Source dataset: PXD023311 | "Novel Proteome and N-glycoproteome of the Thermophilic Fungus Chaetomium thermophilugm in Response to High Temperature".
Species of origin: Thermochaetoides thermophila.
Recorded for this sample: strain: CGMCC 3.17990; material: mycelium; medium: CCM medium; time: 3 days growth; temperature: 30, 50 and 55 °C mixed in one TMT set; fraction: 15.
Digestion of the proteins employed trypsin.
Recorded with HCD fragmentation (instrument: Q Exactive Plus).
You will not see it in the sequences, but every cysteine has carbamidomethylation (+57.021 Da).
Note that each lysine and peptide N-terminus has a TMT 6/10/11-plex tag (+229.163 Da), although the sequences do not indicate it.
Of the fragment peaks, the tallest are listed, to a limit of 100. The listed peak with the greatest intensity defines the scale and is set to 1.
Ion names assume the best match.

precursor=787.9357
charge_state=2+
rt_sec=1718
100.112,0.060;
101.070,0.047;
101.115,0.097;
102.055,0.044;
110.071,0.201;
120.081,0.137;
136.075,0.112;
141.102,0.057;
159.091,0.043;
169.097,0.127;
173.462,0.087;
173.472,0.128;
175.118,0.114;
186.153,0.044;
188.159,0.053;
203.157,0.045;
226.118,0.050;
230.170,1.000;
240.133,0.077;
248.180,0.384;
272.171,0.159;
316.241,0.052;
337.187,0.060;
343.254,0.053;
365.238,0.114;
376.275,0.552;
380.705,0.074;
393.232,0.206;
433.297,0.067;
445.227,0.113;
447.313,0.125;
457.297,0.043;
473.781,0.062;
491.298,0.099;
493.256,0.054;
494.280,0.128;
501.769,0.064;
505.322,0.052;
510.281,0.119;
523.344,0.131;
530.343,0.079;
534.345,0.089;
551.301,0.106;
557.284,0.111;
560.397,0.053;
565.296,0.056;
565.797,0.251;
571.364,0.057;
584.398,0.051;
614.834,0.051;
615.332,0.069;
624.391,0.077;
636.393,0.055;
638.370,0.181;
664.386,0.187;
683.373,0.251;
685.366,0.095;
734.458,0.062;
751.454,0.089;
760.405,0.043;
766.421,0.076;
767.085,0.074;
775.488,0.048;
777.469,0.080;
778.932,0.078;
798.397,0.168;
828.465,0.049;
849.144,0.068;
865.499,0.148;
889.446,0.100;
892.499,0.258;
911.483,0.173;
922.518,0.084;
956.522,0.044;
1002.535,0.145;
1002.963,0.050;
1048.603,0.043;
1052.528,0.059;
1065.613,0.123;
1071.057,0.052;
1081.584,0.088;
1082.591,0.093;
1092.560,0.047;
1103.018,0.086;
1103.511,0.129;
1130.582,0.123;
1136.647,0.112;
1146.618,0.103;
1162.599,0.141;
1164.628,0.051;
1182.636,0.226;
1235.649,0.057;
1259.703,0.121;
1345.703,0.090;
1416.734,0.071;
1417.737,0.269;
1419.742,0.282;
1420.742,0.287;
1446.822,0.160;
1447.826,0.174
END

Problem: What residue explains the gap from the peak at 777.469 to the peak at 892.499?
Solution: Measured gap 115.030 versus residue mass 115.027: a match to aspartate (D).

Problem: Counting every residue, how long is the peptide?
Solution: It contains 9 residues.

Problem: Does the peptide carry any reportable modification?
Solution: None.

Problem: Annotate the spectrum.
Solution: 376.275 y1+ +K; 523.344 y2+ +F; 683.373 y3+ +C; 798.397 y4+ +D; 911.483 y5+ +I; 1081.584 y7+ +GI; 1182.636 y8+ +T; 393.232 b1+ +Y; 494.280 b2+ +T; 551.301 b3+ +G; 664.386 b4+ +I; 777.469 b5+ +I; 892.499 b6+ +D; 1052.528 b7+ +C; 1164.628 y8-H2O+; 365.238 a1+; 636.393 a4+; 778.932 precursor-H2O++; 120.081 immonium F; 136.075 immonium Y; 230.170 whole tag; 1082.591 y7+ isotope

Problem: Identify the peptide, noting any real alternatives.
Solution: YTGIIDCFK
Conf.: 99%
Close rivals: none in contention